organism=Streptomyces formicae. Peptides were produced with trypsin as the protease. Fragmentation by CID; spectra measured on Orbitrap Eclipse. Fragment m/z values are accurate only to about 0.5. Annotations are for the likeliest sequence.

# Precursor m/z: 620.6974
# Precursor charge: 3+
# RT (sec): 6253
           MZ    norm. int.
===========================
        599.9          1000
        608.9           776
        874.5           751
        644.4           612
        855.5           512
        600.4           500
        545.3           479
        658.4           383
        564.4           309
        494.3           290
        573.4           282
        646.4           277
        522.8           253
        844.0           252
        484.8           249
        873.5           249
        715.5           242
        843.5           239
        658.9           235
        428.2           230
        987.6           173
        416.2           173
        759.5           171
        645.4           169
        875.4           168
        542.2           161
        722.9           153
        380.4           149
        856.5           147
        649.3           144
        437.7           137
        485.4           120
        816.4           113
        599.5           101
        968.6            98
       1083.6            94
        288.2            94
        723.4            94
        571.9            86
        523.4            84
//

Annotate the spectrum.
288.2  y2 +LR
416.2  y3 +Q
545.3  y4 +E
644.4  y5 +V
715.5  y6 +A
816.4  y7 +T
873.5  y8 +G
646.4  b3 +(tmtpro)-LDL
759.5  b4 +L
380.4  b4 2+
874.5  b5 +D
987.6  b6 +L
522.8  b7 2+ +G
573.4  b8 2+ +T
608.9  b9 2+ +A
658.4  b10 2+ +V
722.9  b11 2+ +E
844.0  b13 2+ +QL
428.2  y8-H2O 2+
968.6  y9-H2O
484.8  y9-H2O 2+
1083.6  y10-H2O
564.4  b8-H2O 2+
599.9  b9-H2O 2+
437.7  y8 2+ or b5 2+
645.4  y5 isotope
875.4  b5 isotope

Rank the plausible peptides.
(tmtpro)-LDLLDLGTAVEQLR
Confidence in the match: 0.99

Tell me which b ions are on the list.
b3, b4, b5, b6, b7, b8, b9, b10, b11 and b13.

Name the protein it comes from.
Aminopeptidase YpdF (MP-, MA-, MS-, AP-, NP-specific) (KY5_1275c, A0A291Q451), residues 123 to 136.

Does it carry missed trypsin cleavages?
No missed sites.